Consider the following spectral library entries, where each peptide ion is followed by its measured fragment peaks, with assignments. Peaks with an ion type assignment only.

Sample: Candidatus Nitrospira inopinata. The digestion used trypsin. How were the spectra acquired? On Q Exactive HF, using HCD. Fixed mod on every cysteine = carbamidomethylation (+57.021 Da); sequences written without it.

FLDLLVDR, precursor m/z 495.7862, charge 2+
843.495 [9] y7+
730.410 [64] y6+
713.383 [2] y6-NH3+
712.400 [1] y6-H2O+
615.383 [25] y5+
502.299 [18] y4+
485.273 [1] y4-NH3+
441.273 [1] DLLV internal
389.215 [12] y3+
376.187 [15] b3+
372.188 [3] y3-NH3+
342.203 [8] LDL internal
290.146 [4] y2+
273.120 [4] y2-NH3+
261.160 [13] b2+
233.165 [62] a2+
229.119 [8] LD internal
227.176 [2] LL internal
215.103 [1] VD internal
213.160 [1] LV internal
201.124 [4] LD-CO internal
199.181 [1] LL-CO internal
187.108 [1] VD-CO internal
175.119 [28] y1+
158.093 [2] y1-NH3+
120.081 [100] immonium F
112.087 [1] immonium R-NH3
88.040 [1] immonium D
86.097 [42] immonium L/I
72.082 [20] immonium V
How sure: 99%

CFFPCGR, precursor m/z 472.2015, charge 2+
783.363 [7] y6+
636.294 [47] y5+
619.267 [4] y5-NH3+
489.225 [80] y4+
455.175 [9] b3+
405.159 [2] FPC internal
392.172 [7] y3+
375.145 [2] y3-NH3+
318.651 [2] y5++
308.107 [26] b2+
290.097 [3] b2-H2O+
280.112 [100] a2+
258.091 [6] PC internal
245.115 [12] y4++
232.141 [9] y2+
230.096 [2] PC-CO internal
175.119 [22] y1+
158.093 [3] y1-NH3+
133.043 [24] a1+
120.081 [32] immonium F
112.087 [4] immonium R-NH3
70.066 [12] immonium P
How sure: 99%

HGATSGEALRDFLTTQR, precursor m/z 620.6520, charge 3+
1019.530 [3] y8-NH3+
880.454 [5] y7+
861.944 [100] y16++
852.937 [7] y16-H2O++
833.433 [29] y15++
824.928 [2] y15-NH3++
824.420 [2] y15-H2O++
797.915 [17] y14++
788.907 [2] y14-H2O++
765.429 [10] y6+
747.391 [9] y13++
711.306 [3] b8+
703.876 [4] y12++
678.339 [3] b13++
640.270 [3] b7+
618.359 [4] y5+
614.648 [11] p-H2O+++
612.275 [4] a7+
610.842 [11] y10++
505.274 [3] y4+
404.226 [2] y3+
349.163 [2] b4-H2O+
303.178 [3] y2+
286.153 [2] y2-NH3+
266.125 [6] b3+
261.159 [18] FL internal
248.115 [10] b3-H2O+
233.165 [7] FL-CO internal
230.114 [2] TQ internal
195.088 [32] b2+
175.119 [21] y1+
173.093 [3] AT internal
167.093 [7] a2+
158.093 [3] y1-NH3+
How sure: 99%